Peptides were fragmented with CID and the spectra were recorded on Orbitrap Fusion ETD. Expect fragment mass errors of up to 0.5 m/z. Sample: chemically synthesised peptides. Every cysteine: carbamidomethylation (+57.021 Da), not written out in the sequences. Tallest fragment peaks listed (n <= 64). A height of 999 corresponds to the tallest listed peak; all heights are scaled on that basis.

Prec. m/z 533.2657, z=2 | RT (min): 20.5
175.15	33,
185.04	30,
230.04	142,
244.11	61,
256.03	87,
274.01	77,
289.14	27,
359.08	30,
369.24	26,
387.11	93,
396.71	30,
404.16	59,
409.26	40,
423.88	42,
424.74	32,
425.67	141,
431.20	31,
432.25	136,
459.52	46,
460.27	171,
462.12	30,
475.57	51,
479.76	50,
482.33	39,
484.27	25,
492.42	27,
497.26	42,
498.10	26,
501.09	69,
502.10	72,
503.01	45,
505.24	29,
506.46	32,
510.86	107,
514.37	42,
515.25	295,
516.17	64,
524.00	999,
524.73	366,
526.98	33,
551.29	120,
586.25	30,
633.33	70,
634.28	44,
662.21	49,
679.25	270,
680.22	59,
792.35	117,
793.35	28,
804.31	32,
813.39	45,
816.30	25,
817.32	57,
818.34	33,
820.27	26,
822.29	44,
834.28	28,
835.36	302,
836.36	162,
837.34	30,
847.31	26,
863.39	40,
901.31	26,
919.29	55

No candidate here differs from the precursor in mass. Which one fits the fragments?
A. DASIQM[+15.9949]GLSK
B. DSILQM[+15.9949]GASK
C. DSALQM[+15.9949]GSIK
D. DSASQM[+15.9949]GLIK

Result: C, DSALQM[+15.9949]GSIK.

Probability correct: 99%
Peak labels: y4 at 404.16, y5 at 551.29, y6 at 679.25, y7 at 792.35, y8 at 863.39, y8^2 at 432.25, b3 at 274.01, b4 at 387.11, b5 at 515.25, b9 at 919.29, b2-18 at 185.04, b3-18 at 256.03, b9-18 at 901.31, a4 at 359.08, p-18^2 at 524.00, b5 M+1 at 516.17, y6 M+1 at 680.22, y7 M+1 at 793.35